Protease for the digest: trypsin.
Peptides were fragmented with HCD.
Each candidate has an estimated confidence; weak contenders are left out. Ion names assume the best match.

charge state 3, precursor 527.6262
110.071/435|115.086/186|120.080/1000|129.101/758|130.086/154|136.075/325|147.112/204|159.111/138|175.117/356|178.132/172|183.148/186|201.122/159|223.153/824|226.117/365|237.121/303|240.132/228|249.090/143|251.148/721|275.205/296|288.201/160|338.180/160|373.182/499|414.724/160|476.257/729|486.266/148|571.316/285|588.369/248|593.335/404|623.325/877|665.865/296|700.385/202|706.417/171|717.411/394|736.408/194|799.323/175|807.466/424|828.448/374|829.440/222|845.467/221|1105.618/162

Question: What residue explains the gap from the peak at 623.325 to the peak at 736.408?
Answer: They sit 113.083 apart, and that matches leucine or isoleucine (L/I) (residue mass 113.084).

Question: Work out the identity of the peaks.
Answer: y1 +K (147.112) | y2 +K (275.205) | y5 +ALE (588.369) | y6 +E (717.411) | y7 +Q (845.467) | y9 +FL (1105.618) | y11²⁺ +PQ (665.865) | b2 +HI (251.148) | b4 +PQ (476.257) | b5 +F (623.325) | b6 +L (736.408) | y1-H2O (129.101) | y1-NH3 (130.086) | y6-NH3 (700.385) | y7-NH3 (828.448) | y7-NH3²⁺ (414.724) | a2 (223.153) | int(PQ) (226.117) | int(PQF) (373.182) | int(IPQF) (486.266) | imm(H) (110.071) | imm(F) (120.080)

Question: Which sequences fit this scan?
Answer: HIPQFLQEALEKK, 99%

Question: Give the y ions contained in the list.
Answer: y1, y2, y5, y6, y7, y9 and y11.

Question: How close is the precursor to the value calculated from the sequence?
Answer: A theoretical m/z of 527.6314 puts the error at -9.8 ppm.